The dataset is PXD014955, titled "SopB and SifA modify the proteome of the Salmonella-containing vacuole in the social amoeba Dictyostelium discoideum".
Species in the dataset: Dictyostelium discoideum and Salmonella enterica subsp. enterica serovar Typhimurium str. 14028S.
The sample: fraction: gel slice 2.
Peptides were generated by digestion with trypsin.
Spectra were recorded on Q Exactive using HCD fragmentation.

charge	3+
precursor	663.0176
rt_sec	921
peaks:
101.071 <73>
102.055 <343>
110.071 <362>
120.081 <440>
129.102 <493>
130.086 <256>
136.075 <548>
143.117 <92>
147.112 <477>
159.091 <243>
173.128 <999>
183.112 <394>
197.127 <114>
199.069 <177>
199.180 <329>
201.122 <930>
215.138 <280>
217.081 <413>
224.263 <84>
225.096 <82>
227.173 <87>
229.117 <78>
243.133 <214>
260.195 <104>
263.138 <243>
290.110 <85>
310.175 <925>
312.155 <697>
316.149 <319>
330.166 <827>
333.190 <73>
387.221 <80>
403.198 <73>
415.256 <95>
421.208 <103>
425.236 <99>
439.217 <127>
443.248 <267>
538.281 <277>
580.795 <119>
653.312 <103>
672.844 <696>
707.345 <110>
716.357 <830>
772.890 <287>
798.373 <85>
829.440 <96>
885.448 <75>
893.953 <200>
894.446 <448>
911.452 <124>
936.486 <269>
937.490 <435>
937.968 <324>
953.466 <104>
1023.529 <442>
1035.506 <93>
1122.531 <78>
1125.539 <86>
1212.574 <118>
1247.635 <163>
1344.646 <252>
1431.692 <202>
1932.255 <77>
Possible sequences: {"ISEIISPSHSGLIDVEYK": "99%"}
Mods: none
Chemical formula: C89H143N21O30
Theoretical neutral mass: 1986.0310 Da
Error: -0.0 ppm
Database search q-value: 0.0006
Protein match: von Willebrand factor A domain-containing protein DDB_G0286969 (DDB_G0286969, C7G046)
Observed mass: 1986.031 Da
Order not fixed by the main ion series: G11-I13
Fragment matches: imm. E (102.055), imm. H (110.071), y1-H2O (129.102), y1-NH3 (130.086), imm. Y (136.075), y1 (147.112), a2 (173.128), b2-H2O (183.112), internal SE-H2O (199.069), internal II-CO (199.180), b2 (201.122), internal EI-CO (215.138), internal SE (217.081), internal SH (225.096), internal II (227.173), internal ID (229.117), internal EI (243.133), y2 (310.175), b3-H2O (312.155), b3 (330.166), a4 (415.256), y3-H2O (421.208), b4-H2O (425.236), y3 (439.217), b4 (443.248), y4 (538.281), y10(2+) (580.795), y5 (653.312), y12(2+) (672.844), y13-H2O(2+) (707.345), y13(2+) (716.357), y14(2+) (772.890), y15(2+) (829.440), y16-NH3(2+) (885.448), y16(2+) (893.953), y8 (936.486), y17(2+) (937.490), y9 (1023.529), y11 (1247.635), y13 (1431.692)